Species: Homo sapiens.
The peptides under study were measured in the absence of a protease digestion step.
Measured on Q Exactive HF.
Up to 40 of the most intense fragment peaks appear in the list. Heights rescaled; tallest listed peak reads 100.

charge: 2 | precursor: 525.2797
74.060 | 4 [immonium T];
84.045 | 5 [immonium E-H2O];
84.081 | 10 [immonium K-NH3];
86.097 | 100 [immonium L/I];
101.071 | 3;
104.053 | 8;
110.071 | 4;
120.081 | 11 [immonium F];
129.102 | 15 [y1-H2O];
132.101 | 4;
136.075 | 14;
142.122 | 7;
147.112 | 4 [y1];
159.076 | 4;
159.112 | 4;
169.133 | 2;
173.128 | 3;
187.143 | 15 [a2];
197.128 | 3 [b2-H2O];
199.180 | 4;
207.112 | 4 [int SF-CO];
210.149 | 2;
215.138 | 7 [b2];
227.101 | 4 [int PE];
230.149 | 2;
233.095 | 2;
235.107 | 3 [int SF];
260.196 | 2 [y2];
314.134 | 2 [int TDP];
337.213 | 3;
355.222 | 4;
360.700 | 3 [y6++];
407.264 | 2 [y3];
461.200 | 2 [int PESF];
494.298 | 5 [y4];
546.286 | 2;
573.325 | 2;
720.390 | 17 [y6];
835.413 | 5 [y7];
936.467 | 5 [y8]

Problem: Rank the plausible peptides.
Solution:
#1 ITDPESFLK (prob. 0.99)

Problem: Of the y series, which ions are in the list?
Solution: y1, y2, y3, y4, y6, y7 and y8.

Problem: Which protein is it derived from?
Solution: E3 ubiquitin-protein ligase UBR4 (UBR4, Q5T4S7), residues 5168 to 5176.

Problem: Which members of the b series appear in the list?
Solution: b2.

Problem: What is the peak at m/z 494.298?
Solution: m/z 494.298, ion y4, the last 4 residues (SFLK), charge 1+.